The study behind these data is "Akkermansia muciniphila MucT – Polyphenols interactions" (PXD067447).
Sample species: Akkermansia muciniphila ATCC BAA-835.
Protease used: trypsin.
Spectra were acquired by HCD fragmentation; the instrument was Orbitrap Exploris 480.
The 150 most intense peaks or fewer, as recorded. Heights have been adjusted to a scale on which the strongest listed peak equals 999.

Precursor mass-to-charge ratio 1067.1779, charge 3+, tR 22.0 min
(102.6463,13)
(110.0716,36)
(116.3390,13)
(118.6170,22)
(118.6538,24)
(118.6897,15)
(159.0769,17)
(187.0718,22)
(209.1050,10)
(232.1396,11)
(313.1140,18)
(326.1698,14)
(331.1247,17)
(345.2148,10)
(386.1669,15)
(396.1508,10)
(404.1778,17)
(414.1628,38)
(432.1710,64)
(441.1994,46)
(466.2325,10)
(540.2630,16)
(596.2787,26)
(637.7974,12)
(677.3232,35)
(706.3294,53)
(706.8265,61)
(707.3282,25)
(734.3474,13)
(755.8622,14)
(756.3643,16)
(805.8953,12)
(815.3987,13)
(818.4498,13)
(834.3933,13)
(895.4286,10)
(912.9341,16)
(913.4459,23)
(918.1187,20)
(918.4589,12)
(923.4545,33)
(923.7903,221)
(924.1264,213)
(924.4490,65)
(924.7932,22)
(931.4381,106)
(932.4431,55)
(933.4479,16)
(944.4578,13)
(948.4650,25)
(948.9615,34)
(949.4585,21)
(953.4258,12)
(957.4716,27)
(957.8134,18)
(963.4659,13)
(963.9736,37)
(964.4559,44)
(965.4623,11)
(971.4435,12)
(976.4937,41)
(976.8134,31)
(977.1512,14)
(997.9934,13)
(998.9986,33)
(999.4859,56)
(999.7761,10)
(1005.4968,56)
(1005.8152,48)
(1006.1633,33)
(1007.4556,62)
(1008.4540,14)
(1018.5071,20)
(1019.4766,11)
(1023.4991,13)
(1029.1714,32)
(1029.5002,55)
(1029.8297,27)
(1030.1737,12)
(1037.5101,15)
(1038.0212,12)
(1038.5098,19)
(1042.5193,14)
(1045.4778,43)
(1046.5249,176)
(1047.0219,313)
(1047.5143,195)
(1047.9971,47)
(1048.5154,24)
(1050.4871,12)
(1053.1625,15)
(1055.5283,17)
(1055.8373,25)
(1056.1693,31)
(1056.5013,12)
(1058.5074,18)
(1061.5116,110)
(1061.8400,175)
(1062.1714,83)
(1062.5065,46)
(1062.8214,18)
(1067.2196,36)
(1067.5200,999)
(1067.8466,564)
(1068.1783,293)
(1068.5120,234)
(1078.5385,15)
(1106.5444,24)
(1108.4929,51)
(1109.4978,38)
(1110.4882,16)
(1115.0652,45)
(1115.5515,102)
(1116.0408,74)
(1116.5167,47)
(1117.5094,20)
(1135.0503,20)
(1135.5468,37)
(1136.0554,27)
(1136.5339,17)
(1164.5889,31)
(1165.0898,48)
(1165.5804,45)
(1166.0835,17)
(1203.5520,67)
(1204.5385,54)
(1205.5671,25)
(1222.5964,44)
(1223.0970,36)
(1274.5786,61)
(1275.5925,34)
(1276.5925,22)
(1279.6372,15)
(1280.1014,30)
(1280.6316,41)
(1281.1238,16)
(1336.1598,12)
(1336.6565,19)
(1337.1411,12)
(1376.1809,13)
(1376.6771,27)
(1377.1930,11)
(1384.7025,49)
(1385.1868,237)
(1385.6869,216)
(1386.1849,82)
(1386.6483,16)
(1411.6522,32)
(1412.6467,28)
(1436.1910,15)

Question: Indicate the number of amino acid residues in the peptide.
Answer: 32 residues long.

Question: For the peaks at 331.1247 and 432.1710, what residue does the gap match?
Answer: gap=101.0463; residue=threonine (T); residue mass=101.0477

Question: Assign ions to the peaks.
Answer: y2 (232.1396); y5 (596.2787); y7 (834.3933); y8 (931.4381); y8^2+ (466.2325); y9 (1045.4778); y10 (1116.5167); y11 (1203.5520); y12 (1274.5786); y12^2+ (637.7974); y13 (1411.6522); y13^2+ (706.3294); y14^2+ (755.8622); y18^2+ (912.9341); y19^2+ (948.4650); y20^2+ (997.9934); y21^2+ (1046.5249); y22^2+ (1115.0652); y23^2+ (1164.5889); y25^2+ (1279.6372); y26^2+ (1336.1598); y27^2+ (1384.7025); b2 (187.0718); b4 (331.1247); b5 (432.1710); b10 (971.4435); b11 (1108.4929); b12 (1205.5671); b20^2+ (963.4659); b21^2+ (998.9986); b22^2+ (1042.5193); b24^2+ (1135.0503); y8-H2O (913.4459); y21-H2O^2+ (1037.5101); y22-NH3^2+ (1106.5444); y27-NH3^2+ (1376.1809); b4-H2O (313.1140); b5-H2O (414.1628); b10-H2O (953.4258); b28-H2O^2+ (1337.1411); a2 (159.0769); a5 (404.1778); parent-NH3^3+ (1061.5116); internal-PLD (326.1698); internal-PLDD (441.1994); internal-PLDDVH (677.3232); imm(H) (110.0716); y13^2+ M+1 (706.8265); y13^2+ M+2 (707.3282); y14^2+ M+1 (756.3643); y8 M+1 (932.4431); y8 M+2 (933.4479); y19^2+ M+1 (948.9615); y19^2+ M+2 (949.4585); y21^2+ M+1 (1047.0219); y21^2+ M+2 (1047.5143); parent-NH3^3+ M+1 (1061.8400); parent-NH3^3+ M+2 (1062.1714); parent-NH3^3+ M+3 (1062.5065); b11 M+1 (1109.4978); b24^2+ M+1 (1135.5468); b24^2+ M+2 (1136.0554); y23^2+ M+1 (1165.0898); y12 M+1 (1275.5925); y12 M+2 (1276.5925); y26^2+ M+1 (1336.6565); y27-NH3^2+ M+1 (1376.6771); y13 M+1 (1412.6467)

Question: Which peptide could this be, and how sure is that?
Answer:
1) DASGTPLDDVHPVAGGTVVHASANPTHSNYGR (99%)

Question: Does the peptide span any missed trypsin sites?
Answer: Missed cleavages: none.

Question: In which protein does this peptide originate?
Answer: Peptidase M23 (Amuc_0465, B2UNJ1), residues 96 to 127.